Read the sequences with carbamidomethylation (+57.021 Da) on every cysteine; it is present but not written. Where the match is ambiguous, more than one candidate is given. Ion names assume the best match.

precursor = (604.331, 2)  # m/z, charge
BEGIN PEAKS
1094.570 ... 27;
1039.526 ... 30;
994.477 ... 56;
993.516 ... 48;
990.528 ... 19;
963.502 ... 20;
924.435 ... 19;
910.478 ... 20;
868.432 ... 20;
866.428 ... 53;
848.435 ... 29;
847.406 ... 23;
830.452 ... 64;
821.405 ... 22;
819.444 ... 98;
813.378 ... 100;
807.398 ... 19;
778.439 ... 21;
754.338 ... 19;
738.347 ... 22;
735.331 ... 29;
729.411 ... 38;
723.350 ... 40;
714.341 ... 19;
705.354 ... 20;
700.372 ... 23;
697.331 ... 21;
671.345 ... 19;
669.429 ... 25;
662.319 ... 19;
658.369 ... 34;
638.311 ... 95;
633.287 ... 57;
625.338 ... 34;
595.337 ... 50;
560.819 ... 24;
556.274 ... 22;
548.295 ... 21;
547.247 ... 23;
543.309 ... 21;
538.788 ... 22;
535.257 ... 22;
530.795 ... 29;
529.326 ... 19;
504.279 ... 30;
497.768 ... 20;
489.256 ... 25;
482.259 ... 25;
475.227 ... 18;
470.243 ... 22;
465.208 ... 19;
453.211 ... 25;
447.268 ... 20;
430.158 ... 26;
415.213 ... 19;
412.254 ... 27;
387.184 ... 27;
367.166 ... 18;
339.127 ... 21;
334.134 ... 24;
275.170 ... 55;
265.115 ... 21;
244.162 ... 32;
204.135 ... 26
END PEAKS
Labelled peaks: 244.162 (y2), 529.326 (y5), 658.369 (y6), 729.411 (y7), 830.452 (y8), 993.516 (y9), 1094.570 (y10), 412.254 (y4-H2O), 538.788 (y10-H2O++), 847.406 (b8-H2O), 595.337 (precursor-H2O++)
Proposed peptide: LTYTAEVSVPK (0.99)
Cleavages seen: 7 of 10 | Protein match: Leukotriene A-4 hydrolase (Lta4h, P24527)

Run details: Sample origin: Mus musculus. Conditions of this sample: method: nanoLC-MS/MS, timsTOF Pro. Peptides were produced with trypsin as the protease.